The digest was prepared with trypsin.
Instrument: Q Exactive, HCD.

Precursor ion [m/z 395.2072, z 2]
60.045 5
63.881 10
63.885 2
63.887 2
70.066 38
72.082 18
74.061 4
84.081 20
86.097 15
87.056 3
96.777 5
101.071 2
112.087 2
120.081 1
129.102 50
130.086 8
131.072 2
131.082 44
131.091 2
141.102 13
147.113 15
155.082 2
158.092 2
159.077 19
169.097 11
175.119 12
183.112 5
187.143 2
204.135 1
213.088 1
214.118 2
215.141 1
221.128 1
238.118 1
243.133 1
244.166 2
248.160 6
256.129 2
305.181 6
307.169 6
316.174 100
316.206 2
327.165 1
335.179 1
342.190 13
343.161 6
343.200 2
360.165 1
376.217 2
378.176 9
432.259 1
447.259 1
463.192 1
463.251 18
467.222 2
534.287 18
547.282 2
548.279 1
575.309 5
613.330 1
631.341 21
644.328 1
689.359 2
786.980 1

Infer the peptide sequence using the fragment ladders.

The precursor is at m/z 395.2072, its charge is 2+, and its neutral mass is 788.400 Da.

Here is the y series, read from the C-terminus and starting from water plus a proton (19.018):
y1 147.113: +128.095 = K
y2 248.160: +101.047 = T
y3 305.181: +57.021 = G
y4 376.217: +71.036 = A
y5 463.251: +87.034 = S
y6 534.287: +71.036 = A
y7 631.341: +97.054 = P
What is left from the last y ion to MH+: 158.07 = a gap (could be A + S, or G + T, in either order)

Starting from a proton (1.007), the b series reads from the N-terminus:
b2 159.077: +158.070 = a gap (could be A + S, or G + T, in either order)
b3 256.129: +97.052 = P
b4 327.165: +71.036 = A

Partial sequence: [158.070]PASAGTK.

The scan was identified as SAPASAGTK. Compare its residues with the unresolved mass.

Gap 158.070 -> SA (158.069)
Calculated mass 788.403 Da; observed 788.400 Da.

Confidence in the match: almost certain
What each peak is:
ion	m/z
y7++	316.17
y1-H2O+	129.10
a2+	131.08
immonium P	70.07
y7+	631.34
immonium K-NH3	84.08
b2+	159.08
y5+	463.25
y6+	534.29
y1+	147.11
AP-CO internal	141.10
AP internal	169.10
y1-NH3+	130.09
y3+	305.18
y7-H2O++	307.17
y2+	248.16
a1+	60.05
immonium T	74.06
b3+	256.13
y4+	376.22
b6-H2O+	467.22
y1-NH3+ iso1	131.09
y7-H2O+	613.33
b4+	327.17
b3-H2O+	238.12